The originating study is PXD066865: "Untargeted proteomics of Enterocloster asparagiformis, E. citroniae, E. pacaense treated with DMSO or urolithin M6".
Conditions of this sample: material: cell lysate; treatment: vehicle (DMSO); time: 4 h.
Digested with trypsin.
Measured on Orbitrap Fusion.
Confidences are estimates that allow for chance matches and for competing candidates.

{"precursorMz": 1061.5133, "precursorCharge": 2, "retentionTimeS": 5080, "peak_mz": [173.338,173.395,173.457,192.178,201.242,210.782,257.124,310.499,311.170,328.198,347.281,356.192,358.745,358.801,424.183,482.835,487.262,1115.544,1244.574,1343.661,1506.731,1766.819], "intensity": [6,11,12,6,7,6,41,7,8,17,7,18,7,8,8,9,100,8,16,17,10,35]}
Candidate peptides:
1. AANVPYYVEEGQNTVPTNR (prob. 0.90)
Modified residues: none
Elemental formula: C92H140N26O32
Precursor error: -0.3 ppm
Share of listed intensity explained: 76%
Source protein: Zinc ribbon domain-containing protein (WMQ36_21105, A0ABV1DBU8)
Order not shown by the fragments: A1-N3, P5-Y6, E10-V15, P16-R19
Fragment matches: 257.12 = b3, 311.17 = internal-NVP, 328.20 = a4, 356.19 = b4, 424.18 = internal-PYY, 487.26 = y4, 1115.54 = y10, 1244.57 = y11, 1343.66 = y12, 1506.73 = y13, 1766.82 = y15